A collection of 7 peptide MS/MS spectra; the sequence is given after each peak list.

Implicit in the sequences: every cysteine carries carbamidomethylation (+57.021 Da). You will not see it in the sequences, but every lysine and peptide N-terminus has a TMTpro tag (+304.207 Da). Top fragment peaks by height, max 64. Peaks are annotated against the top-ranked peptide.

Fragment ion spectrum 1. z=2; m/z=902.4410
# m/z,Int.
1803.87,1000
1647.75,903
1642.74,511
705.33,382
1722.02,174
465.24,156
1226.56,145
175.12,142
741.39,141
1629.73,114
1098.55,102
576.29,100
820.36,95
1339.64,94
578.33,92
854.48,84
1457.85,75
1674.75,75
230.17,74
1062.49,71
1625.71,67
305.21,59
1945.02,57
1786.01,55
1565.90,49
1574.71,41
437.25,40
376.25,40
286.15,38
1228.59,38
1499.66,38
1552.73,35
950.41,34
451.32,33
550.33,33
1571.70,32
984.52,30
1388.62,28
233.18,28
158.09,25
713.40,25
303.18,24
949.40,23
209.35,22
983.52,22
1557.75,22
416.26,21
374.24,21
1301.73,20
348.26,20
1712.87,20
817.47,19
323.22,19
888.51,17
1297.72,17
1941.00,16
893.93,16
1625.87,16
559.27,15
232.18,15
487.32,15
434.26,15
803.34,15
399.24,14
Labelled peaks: y1 +R (175.12); y2 +Q (303.18); y3 +L (416.26); y4 +C (576.29); y5 +E (705.33); y6 +D (820.36); y7 +E (949.40); y8 +I (1062.49); b1 +C (465.24); b2 +I (578.33); b3 +Y (741.39); b4 +I (854.48); b5 +E (983.52); b6 +D (1098.55); y1-NH3 (158.09); y2-NH3 (286.15); y3-NH3 (399.24); y4-NH3 (559.27); y6-NH3 (803.34); a1 (437.25); a2 (550.33); a3 (713.40); whole tag (305.21); y7 isotope (950.41); b5 isotope (984.52)
First choice: CIYIEDECLQR selected as M+1 99%
Explained intensity: 31%
Protein match: ATP synthase subunit s, mitochondrial (ATP5S, A0A9F3VZ85)
Taxon: Python bivittatus

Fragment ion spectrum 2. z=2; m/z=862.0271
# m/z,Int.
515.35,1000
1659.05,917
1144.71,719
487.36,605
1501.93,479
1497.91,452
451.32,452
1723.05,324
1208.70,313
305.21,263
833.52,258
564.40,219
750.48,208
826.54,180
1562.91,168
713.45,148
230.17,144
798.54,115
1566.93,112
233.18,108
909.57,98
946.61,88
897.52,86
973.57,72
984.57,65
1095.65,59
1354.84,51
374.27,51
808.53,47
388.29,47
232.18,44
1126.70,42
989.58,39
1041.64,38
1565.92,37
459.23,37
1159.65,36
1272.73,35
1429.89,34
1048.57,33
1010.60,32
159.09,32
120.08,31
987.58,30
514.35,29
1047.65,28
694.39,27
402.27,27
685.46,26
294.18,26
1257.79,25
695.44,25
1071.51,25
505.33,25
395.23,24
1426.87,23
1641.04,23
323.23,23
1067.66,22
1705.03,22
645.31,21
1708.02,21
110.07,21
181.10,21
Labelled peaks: y1 +K (451.32); y2 +L (564.40); y3 +W (750.48); y4 +M[Oxidation] (897.52); y5 +I (1010.60); y7 +PT (1208.70); b1 +P (402.27); b2 +I (515.35); b4 +PT (713.45); b5 +I (826.54); b6 +M[Oxidation] (973.57); b7 +W (1159.65); b8 +L (1272.73); y4-CH4SO (833.52); y5-CH4SO (946.61); y6-CH4SO (1047.65); y7-CH4SO (1144.71); y8-CH4SO (1257.79); b4-H2O (695.44); b5-H2O (808.53); b6-CH4SO (909.57); b7-CH4SO (1095.65); a1 (374.27); a2 (487.36); a4 (685.46); a5 (798.54); parent (1723.05); internal-PTIM[Oxidation] (459.23); internal-PTIM[Oxidation]W (645.31); imm W (159.09); whole tag (305.21)
First choice: PIPTIM[Oxidation]WLK 99%
Explained intensity: 64%
Protein match: Titin (TTN, A0A9F5I8Y1)
Taxon: Python bivittatus

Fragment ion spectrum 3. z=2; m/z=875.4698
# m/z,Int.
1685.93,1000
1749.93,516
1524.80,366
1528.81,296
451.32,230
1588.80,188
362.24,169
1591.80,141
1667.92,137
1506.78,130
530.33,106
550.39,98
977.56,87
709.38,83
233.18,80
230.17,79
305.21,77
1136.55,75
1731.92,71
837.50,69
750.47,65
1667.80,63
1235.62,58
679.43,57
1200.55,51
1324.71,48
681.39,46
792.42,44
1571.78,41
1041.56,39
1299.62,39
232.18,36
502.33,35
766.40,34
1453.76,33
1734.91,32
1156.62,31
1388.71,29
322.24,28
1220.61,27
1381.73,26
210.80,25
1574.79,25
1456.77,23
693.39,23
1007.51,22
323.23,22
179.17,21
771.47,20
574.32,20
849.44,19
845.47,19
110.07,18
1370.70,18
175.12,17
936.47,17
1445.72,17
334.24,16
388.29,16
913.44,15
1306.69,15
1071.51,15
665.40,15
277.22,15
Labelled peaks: y1 +K (451.32); y2 +V (550.39); y3 +E (679.43); y4 +A (750.47); y5 +S (837.50); y8 +YGM[Dioxidation] (1220.61); y10 +PA (1388.71); b1 +G (362.24); b3 +PA (530.33); b4 +Y (693.39); b6 +GM[Dioxidation] (913.44); b8 +SA (1071.51); b9 +E (1200.55); b10 +V (1299.62); y10-H2O (1370.70); a1 (334.24); a3 (502.33); a4 (665.40); parent (1749.93); whole tag (305.21)
First choice: GPAYGM[Dioxidation]SAEVK 90%
Explained intensity: 32%
Protein match: Calponin (CNN1, A0A9F2NI02)
Taxon: Python bivittatus

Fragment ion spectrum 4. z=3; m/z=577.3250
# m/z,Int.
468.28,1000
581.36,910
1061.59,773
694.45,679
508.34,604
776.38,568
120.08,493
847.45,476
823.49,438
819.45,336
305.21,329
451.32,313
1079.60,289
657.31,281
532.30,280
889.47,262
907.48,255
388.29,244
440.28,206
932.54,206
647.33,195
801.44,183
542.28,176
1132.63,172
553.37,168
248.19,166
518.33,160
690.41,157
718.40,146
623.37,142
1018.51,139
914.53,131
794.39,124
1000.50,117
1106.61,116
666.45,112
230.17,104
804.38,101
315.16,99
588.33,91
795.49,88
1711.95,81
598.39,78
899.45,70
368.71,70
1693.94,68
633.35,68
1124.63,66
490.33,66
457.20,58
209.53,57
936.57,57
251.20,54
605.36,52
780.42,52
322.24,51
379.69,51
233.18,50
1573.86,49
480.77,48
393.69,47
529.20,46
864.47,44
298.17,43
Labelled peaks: y1 +K (451.32); y2 +G (508.34); y3 +D[Cation:Al] (647.33); y4 +F (794.39); y5 +L (907.48); b1 +Y (468.28); b2 +I (581.36); b3 +L (694.45); b4 +E (823.49); b5 +L (936.57); y2-H2O (490.33); y3-H2O++ (315.16); y4-H2O (776.38); y5-H2O (889.47); y6-H2O (1018.51); a1 (440.28); a2 (553.37); a3 (666.45); a4 (795.49); imm F (120.08); whole tag (305.21)
First choice: YILELFDGK plus an aluminium ion in place of three protons (+23.958 Da), site not determined 90%
Protein match: Myomesin-1 (LOC103059929, A0A9F2WCQ1)
Taxon: Python bivittatus

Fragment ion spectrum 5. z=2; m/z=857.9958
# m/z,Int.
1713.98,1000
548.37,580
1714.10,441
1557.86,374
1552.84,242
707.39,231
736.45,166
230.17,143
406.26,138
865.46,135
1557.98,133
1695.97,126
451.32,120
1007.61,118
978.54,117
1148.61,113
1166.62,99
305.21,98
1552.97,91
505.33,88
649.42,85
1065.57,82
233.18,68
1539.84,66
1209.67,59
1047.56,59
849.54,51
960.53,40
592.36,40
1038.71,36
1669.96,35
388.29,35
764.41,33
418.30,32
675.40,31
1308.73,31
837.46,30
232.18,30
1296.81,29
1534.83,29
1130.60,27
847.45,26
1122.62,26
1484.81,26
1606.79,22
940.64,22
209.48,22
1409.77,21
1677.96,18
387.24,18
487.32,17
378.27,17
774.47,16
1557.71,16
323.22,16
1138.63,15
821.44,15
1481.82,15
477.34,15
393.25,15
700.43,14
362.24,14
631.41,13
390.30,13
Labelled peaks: y1 +K (451.32); y2 +P (548.37); y3 +T (649.42); y4 +S (736.45); y5 +I (849.54); y7 +GT (1007.61); y8 +D (1122.62); y9 +S (1209.67); y10 +V (1308.73); b1 +T (406.26); b2 +V (505.33); b3 +S (592.36); b4 +D (707.39); b5 +G (764.41); b6 +T (865.46); b7 +I (978.54); b8 +S (1065.57); b9 +T (1166.62); y3-H2O (631.41); b2-H2O (487.32); b6-H2O (847.45); b7-H2O (960.53); b8-H2O (1047.56); b9-H2O (1148.61); a1 (378.27); a2 (477.34); a6 (837.46); a9 (1138.63); parent (1713.98); whole tag (305.21)
First choice: TVSDGTISTPK selected as M+1 99%
Explained intensity: 62%
Protein match: Formin-binding protein 1-like (FNBP1L, A0A9F2QAP3)
Taxon: Python bivittatus

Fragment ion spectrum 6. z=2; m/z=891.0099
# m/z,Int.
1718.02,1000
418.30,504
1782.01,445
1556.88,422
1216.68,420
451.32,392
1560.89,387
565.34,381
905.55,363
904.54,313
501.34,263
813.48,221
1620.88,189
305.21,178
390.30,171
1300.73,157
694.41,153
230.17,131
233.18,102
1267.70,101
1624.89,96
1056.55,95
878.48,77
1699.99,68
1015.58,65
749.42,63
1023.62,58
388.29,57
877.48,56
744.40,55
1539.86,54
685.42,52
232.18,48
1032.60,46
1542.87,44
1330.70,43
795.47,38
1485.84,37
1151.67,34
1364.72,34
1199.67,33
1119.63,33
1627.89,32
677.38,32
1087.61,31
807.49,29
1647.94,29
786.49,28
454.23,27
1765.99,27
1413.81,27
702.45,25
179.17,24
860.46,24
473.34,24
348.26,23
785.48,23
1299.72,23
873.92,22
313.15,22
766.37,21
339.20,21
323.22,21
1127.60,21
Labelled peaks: y1 +K (451.32); y3 +QN[Deamidated] (694.41); y4 +L (807.49); y5 +P (904.54); y6 +Q (1032.60); y7 +S (1119.63); y8 +P (1216.68); b1 +L (418.30); b2 +M[Oxidation] (565.34); b4 +PS (749.42); b5 +Q (877.48); b7 +PL (1087.61); b9 +QN[Deamidated] (1330.70); y3-NH3 (677.38); y6-NH3 (1015.58); y8-NH3 (1199.67); y9-CH4SO (1299.72); b2-CH4SO (501.34); b4-CH4SO (685.42); b5-CH4SO (813.48); b7-CH4SO (1023.62); b8-CH4SO (1151.67); a1 (390.30); internal-PSQ (313.15); internal-QPL (339.20); internal-PLQN[Deamidated] (454.23); whole tag (305.21)
First choice: LM[Oxidation]PSQPLQN[Deamidated]K 90%; alternatively LM[Oxidation]PSQPLQ[Deamidated]NK 10%
Explained intensity: 46%
Protein match: Uncharacterized protein C6orf136 homolog (CUNH6orf136, A0A9F2R520)
Taxon: Python bivittatus

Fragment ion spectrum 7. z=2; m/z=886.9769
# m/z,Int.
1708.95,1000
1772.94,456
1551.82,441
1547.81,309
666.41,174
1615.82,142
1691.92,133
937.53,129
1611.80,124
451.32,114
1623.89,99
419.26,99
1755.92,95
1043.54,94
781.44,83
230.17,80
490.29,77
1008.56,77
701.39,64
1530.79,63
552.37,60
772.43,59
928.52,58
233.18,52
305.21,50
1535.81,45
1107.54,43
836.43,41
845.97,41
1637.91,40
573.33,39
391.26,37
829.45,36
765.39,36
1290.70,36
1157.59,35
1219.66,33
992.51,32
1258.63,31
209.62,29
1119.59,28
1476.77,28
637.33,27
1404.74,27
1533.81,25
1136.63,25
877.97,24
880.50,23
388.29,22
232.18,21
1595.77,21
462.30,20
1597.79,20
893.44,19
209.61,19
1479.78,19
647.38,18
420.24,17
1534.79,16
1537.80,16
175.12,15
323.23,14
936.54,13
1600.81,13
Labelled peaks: y1 +K (451.32); y2 +T (552.37); y3 +N (666.41); y4 +N[Deamidated] (781.44); y5 +V (880.50); y6 +G (937.53); y7 +A (1008.56); y8 +Q (1136.63); b1 +N (419.26); b2 +A (490.29); b3 +M[Oxidation] (637.33); b4 +Q (765.39); b5 +A (836.43); b6 +G (893.44); b7 +V (992.51); b8 +N[Deamidated] (1107.54); y8-NH3 (1119.59); y9-CH4SO (1219.66); y10-CH4SO (1290.70); b3-CH4SO (573.33); b4-CH4SO (701.39); b5-CH4SO (772.43); b6-CH4SO (829.45); b7-CH4SO (928.52); b8-CH4SO (1043.54); b9-CH4SO (1157.59); b10-CH4SO (1258.63); a1 (391.26); a2 (462.30); parent-H2O++ (877.97); parent (1772.94); whole tag (305.21)
First choice: NAM[Oxidation]QAGVN[Deamidated]NTK 99%
Explained intensity: 42%
Protein match: NADH dehydrogenase [ubiquinone] iron-sulfur protein 4, mitochondrial (NDUFS4, A0A9F2R251)
Taxon: Python bivittatus

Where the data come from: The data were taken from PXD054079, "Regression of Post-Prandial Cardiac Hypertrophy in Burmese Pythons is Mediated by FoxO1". Organism of origin: Python bivittatus. Digestion of the proteins employed trypsin. The instrument was Q Exactive HF-X. Multiply charged fragments may be listed at their singly charged m/z, since the data were charge-deconvoluted.